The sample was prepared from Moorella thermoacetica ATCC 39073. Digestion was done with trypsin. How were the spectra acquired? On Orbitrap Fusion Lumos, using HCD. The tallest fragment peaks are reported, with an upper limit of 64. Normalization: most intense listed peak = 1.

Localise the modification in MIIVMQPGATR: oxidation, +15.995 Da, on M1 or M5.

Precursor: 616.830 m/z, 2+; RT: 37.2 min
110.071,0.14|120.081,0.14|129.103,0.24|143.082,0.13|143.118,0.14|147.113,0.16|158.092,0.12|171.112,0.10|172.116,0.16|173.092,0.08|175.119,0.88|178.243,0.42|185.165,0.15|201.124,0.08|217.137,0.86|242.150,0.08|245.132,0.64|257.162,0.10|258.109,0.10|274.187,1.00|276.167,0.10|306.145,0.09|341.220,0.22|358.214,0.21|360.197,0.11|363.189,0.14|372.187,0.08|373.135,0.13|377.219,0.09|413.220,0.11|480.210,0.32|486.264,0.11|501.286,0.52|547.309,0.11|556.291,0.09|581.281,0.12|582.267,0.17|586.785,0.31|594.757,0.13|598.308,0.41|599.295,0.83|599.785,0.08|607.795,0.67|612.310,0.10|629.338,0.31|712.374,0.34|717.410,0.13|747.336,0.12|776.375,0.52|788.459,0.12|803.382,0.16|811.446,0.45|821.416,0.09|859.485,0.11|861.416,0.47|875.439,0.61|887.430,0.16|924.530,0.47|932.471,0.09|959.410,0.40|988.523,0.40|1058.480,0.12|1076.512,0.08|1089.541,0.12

Looking at b2 at 245.132, y7 at 776.375 and y8 at 875.439, the match is with M5, not with M1. The position is M5, as in MIIVM[Oxidation]QPGATR.

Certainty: confident
Peak assignments:
158.092 → y1-NH3
175.119 → y1
217.137 → a2
245.132 → b2
276.167 → y2
358.214 → b3
360.197 → int IVM[Oxidation]
501.286 → y5
612.310 → y6-NH3
629.338 → y6
712.374 → y7-CH4SO
776.375 → y7
811.446 → y8-CH4SO
875.439 → y8
924.530 → y9-CH4SO
988.523 → y9